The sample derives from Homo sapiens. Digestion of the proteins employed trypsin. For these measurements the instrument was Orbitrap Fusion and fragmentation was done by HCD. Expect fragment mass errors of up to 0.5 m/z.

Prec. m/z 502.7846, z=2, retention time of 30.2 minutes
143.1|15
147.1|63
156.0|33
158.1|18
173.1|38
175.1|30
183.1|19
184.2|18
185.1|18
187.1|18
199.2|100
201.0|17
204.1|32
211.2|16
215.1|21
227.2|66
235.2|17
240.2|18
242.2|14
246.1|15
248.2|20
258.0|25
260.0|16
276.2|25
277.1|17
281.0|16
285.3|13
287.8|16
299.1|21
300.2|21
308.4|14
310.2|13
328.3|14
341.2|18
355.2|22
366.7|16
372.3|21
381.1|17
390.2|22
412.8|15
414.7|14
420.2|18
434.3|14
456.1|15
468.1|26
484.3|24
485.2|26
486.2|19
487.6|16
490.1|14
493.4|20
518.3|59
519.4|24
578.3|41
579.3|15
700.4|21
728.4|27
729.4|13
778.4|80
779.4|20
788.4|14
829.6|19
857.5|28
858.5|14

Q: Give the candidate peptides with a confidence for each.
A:
- LLTVGSGETK (0.99)

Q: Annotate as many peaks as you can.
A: 147.1 (y1) | 199.2 (a2) | 227.2 (b2) | 248.2 (y2) | 300.2 (a3) | 310.2 (b3-18) | 328.3 (b3) | 434.3 (y4) | 484.3 (b5) | 578.3 (y6) | 579.3 (y6 M+1) | 778.4 (y8) | 779.4 (y8 M+1)

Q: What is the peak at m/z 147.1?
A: The peak at m/z 147.1 is y1: the last residue (K), charge 1+.